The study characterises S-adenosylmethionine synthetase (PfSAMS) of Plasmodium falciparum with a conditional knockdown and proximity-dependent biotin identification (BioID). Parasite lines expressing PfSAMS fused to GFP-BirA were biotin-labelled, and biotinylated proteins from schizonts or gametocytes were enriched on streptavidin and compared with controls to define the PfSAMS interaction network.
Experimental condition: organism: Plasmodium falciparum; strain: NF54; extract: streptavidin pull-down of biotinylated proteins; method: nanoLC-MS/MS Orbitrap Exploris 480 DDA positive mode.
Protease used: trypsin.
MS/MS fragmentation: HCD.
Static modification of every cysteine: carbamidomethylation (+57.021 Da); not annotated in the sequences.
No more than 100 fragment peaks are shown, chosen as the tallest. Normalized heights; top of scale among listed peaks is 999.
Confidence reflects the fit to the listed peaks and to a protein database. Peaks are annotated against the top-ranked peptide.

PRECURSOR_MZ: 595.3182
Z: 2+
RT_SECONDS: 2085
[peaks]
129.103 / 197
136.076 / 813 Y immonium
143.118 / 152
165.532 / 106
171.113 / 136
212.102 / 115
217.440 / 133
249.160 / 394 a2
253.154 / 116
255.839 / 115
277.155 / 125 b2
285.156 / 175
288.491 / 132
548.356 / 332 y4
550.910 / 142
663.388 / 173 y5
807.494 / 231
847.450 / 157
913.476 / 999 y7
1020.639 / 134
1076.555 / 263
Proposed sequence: IYSYDIFIR (prob. 99%)
Molecular formula: C58H84N12O15
Calculated mass: 1188.6179 Da
Mass error: +3.3 ppm
Bond coverage: 3 of 8
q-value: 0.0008
Measured neutral mass: 1188.622 Da
Order not fixed by the main ion series: I1-Y2, S3-Y4, I6-R9